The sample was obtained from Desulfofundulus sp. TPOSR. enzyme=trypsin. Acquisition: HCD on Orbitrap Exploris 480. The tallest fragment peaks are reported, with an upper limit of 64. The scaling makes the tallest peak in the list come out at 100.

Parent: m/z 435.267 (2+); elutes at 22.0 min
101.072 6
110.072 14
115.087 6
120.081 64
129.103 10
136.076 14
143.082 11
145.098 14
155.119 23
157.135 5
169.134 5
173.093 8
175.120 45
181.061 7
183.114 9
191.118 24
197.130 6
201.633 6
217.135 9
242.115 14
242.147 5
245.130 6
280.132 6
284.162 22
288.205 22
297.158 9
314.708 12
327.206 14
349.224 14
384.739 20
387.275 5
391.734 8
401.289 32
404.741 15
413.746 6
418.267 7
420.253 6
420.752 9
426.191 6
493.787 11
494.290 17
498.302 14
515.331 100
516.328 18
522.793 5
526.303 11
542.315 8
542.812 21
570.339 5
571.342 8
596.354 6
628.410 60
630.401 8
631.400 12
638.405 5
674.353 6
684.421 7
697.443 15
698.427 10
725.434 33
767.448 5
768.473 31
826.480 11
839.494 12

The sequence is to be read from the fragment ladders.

Precursor m/z 435.267 at 2+ works out to 868.519 Da neutral mass.

y ladder, starting at 19.018 for water plus a proton, read from the C-terminus:
y1 175.120: +156.102 = R
y2 288.205: +113.085 = L/I
y3 401.289: +113.084 = L/I
y4 515.331: +114.042 = N
y5 628.410: +113.079 = L/I
y6 697.443: +69.033 = S(-18.01)
y7 768.473: +71.030 = A
The last y ion falls 101.05 short of MH+, which corresponds to T

b ladder as read from the N-terminus, with a proton (1.007) as the base:
b2 173.093: +172.086 = possibly A + T (order not shown)
b3 242.115: +69.022 = S(-18.01)

It matches TAS(-h2o)LNIIR, which is 868.513 Da by calculation. The steps do not tell L from I, so the letters chosen there are not shown by the ladders.

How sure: 90%
Peak annotations: 145.10 = a2, 155.12 = int(S(-h2o)L-CO), 173.09 = b2, 175.12 = y1, 183.11 = int(S(-h2o)L), 242.12 = b3, 288.21 = y2, 297.16 = int(S(-h2o)LN), 314.71 = y5++, 349.22 = y6++, 384.74 = y7++, 401.29 = y3, 498.30 = y4-NH3, 515.33 = y4, 628.41 = y5, 697.44 = y6, 768.47 = y7